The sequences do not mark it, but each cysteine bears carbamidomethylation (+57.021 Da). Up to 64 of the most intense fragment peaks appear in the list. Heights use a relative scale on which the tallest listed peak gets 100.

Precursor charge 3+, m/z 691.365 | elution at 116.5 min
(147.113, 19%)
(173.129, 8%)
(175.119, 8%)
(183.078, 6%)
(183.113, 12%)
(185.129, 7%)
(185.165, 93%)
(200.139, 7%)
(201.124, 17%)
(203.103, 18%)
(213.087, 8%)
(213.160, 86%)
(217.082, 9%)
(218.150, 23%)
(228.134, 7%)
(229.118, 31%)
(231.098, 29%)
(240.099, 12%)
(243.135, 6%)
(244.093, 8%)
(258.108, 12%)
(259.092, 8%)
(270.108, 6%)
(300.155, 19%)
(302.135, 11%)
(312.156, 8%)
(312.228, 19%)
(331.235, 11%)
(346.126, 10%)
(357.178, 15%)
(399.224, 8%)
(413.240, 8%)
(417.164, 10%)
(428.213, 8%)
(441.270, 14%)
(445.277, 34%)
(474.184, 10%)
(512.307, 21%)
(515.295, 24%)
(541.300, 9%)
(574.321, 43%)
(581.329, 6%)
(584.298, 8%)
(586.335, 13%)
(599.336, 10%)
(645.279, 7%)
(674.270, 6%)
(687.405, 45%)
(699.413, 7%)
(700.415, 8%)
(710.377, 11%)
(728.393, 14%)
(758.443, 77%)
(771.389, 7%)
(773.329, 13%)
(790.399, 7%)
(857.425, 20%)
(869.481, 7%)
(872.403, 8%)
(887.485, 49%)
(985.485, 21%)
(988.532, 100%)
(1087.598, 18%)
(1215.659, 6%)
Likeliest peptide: LVVEASEEQVTEALENLAK
Chance of being right: 0.99
Mods: none
Molecular formula: C89H150N22O34
Theoretical neutral mass: 2071.0685 Da
Share of listed intensity explained: 84%
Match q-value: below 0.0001
Protein's organism: Paracoccus denitrificans
Precursor neutral mass: 2071.073 Da
Residues the ladder does not order: L1-V2
Peak identities: y(1)+ = 147.11; int. AL = 185.13; a(2)+ = 185.17; y(2)-H2O+ = 200.14; y(2)-NH3+ = 201.12; int. TE-CO = 203.10; int. TE-H2O = 213.09; b(2)+ = 213.16; int. SE = 217.08; y(2)+ = 218.15; int. QV = 228.13; int. VE = 229.12; int. TE = 231.10; int. EQ-H2O = 240.10; int. LE = 243.14; int. EN = 244.09; int. EQ = 258.11; int. EE = 259.09; int. VEA = 300.16; int. TEA = 302.14; b(3)+ = 312.23; y(3)+ = 331.24; int. SEE = 346.13; int. EQV = 357.18; int. VVEA = 399.22; int. EASE = 417.16; int. ALEN = 428.21; b(4)+ = 441.27; y(4)+ = 445.28; int. SEEQ = 474.18; b(5)+ = 512.31; y(5)+ = 574.32; b(6)-H2O+ = 581.33; b(6)+ = 599.34; y(6)+ = 687.41; b(7)-H2O+ = 710.38; y(7)+ = 758.44; b(8)+ = 857.43; y(8)-H2O+ = 869.48; y(8)+ = 887.49; b(9)+ = 985.49; y(9)+ = 988.53; y(10)+ = 1087.60; y(11)+ = 1215.66

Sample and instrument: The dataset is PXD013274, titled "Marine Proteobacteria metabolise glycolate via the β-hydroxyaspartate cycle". The biological material was derived from Paracoccus denitrificans PD1222. Sample details: strain: PD1222; material: cells; time: mid-exponential phase; extract: SDS lysate, tryptic peptides (SP3). The peptides come from proteins digested with trypsin. Note that the instrument was Q Exactive.